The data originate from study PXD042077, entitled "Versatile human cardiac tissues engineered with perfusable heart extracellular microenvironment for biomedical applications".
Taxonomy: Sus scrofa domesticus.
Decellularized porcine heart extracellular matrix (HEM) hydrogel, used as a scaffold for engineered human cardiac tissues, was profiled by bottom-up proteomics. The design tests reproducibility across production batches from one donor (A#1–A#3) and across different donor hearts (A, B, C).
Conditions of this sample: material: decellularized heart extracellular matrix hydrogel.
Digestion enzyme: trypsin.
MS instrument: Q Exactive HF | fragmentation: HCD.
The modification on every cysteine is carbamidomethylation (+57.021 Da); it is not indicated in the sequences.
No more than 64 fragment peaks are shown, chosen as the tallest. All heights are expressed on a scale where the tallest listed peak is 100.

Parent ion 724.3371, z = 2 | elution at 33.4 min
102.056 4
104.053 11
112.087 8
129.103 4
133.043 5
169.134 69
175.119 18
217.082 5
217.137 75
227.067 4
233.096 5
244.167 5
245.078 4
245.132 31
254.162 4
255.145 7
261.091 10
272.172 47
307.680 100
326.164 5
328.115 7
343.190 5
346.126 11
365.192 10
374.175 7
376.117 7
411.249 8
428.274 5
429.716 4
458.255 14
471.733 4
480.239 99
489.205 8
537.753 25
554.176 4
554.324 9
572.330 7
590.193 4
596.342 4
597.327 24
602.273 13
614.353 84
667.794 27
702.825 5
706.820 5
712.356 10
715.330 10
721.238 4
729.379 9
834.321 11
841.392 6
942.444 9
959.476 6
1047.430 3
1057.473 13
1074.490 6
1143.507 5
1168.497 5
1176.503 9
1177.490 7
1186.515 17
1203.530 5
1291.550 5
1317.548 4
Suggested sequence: LMEDTEDWRPR 0.99
Calculated monoisotopic mass: 1446.6562 Da; Bond coverage: 10 of 10; Order taken from the database: none
Peak identities: 480.239: y7++; 614.353: y4; 217.137: a2; 272.172: y2; 245.132: b2; 667.794: y10++; 537.753: y8++; 597.327: y4-NH3; 175.119: y1; 1186.515: y9-NH3; 1057.473: y8-NH3; 602.273: y9++; 104.053: immonium M; 346.126: internal-EDT; 834.321: b7; 715.330: precursor-H2O++; 712.356: y5-NH3; 261.091: internal-ME; 365.192: y5++; 1176.503: b9; 942.444: y7-NH3; 729.379: y5; 112.087: immonium R-NH3; 489.205: b4; 411.249: y3-NH3; 376.117: internal-MED; 328.115: internal-EDT-H2O; 255.145: y2-NH3; 374.175: b3; 959.476: y7; 841.392: y6-NH3; 1074.490: y8; 343.190: internal-WR; 217.082: internal-DT; 428.274: y3; 1203.530: y9; 233.096: internal-ME-CO; 596.342: y4-H2O; 1317.548: y10-NH3; 227.067: internal-ED-H2O; 245.078: internal-ED; 254.162: y2-H2O; 429.716: y6++; 102.056: immonium E